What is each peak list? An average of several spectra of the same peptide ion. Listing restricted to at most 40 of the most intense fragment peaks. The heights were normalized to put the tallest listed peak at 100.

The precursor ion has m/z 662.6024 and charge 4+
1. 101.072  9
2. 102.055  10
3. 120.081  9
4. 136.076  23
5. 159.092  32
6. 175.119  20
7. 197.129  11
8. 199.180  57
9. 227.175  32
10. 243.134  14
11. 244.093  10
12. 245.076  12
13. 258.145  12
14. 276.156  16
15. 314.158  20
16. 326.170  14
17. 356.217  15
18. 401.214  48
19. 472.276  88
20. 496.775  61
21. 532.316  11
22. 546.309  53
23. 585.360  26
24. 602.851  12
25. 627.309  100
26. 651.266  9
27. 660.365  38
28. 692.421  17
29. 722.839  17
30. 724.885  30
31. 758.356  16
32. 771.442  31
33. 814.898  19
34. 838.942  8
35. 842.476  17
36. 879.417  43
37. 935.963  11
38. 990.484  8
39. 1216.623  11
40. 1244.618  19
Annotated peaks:
mz,ion
276.156,y2 +EK
472.276,y4 +PV
585.360,y5 +L
771.442,y6 +W
842.476,y7 +A
692.421,b6
496.775,b8 2+ +WN
546.309,b9 2+ +V
602.851,b10 2+ +L
660.365,b11 2+ +D
724.885,b12 2+ +E
838.942,b14 2+ +LD
258.145,y2-H2O
197.129,PV internal
243.134,EL internal
245.076,DE internal
326.170,PVE internal
401.214,TLW internal
102.055,immonium E
159.092,immonium W
Candidate: RAIHTLWNVLDELDQ[+0.9840]AWLPVEK - very high
Elemental formula: C122H187N31O35
Explained intensity: 55%
Bond coverage: 12 of 21
Source protein: 2,3-bisphosphoglycerate-dependent phosphoglycerate mutase (gpmA, P62707)
Species: Escherichia coli

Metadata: Source organism: Escherichia coli. Acquired with HCD fragmentation.